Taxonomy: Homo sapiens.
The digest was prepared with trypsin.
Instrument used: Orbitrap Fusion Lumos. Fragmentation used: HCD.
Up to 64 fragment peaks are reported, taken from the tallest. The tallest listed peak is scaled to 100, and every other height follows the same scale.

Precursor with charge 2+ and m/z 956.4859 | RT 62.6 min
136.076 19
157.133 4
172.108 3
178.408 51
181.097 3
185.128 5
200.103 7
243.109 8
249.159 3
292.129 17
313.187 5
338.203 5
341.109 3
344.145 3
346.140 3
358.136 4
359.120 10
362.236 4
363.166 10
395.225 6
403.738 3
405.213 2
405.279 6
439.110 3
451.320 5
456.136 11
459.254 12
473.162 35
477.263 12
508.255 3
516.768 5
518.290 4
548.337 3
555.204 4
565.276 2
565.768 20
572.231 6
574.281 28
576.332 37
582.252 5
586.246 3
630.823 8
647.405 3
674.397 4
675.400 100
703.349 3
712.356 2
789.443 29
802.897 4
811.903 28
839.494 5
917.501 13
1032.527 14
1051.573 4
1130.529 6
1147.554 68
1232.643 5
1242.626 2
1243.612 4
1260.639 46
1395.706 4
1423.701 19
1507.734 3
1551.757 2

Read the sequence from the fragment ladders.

Precursor neutral mass is 1910.957 Da (m/z 956.4859, charge state 2+).

From a start of one proton (1.007), the b ions read from the N-terminal end:
b1 362.236: +361.229 = G with the terminal +304.21
b2 477.263: +115.027 = D
b3 576.332: +99.069 = V
b4 675.400: +99.068 = V
b5 789.443: +114.043 = N
b6 917.501: +128.058 = Q
b7 1032.527: +115.026 = D
b8 1147.554: +115.027 = D
b9 1260.639: +113.085 = L/I
b10 1423.701: +163.062 = Y
b11 1551.757: +128.056 = Q
Remainder from the last b ion to MH+ minus water: 342.20 = tentatively R + W, order unknown

Putting the steps together: (+304.21)-GDVVNQDDLYQ[342.20 Da]. This is not a full sequence. Read L as L or I.

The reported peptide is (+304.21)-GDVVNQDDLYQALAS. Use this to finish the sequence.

The gap of 342.20 is ALAS, calculated 342.190.
Peptide mass: 1910.955 Da (calculated).

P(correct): 99%
Annotated peaks: immonium Y at 136.076; internal AL-CO at 157.133; internal QA-CO at 172.108; internal AL at 185.128; internal QA at 200.103; internal NQ at 243.109; internal YQ at 292.129; internal VVN at 313.187; internal DDL at 344.145; internal NQD at 358.136; internal QDD at 359.120; b1 at 362.236; internal YQA at 363.166; internal LYQ at 405.213; b2-H2O at 459.254; internal NQDD at 473.162; b2 at 477.263; a3 at 548.337; b3 at 576.332; a4 at 647.405; b4 at 675.400; b5 at 789.443; b6 at 917.501; b7 at 1032.527; b8-NH3 at 1130.529; b8 at 1147.554; a9 at 1232.643; b9-H2O at 1242.626; b9-NH3 at 1243.612; b9 at 1260.639; a10 at 1395.706; b10 at 1423.701; b11 at 1551.757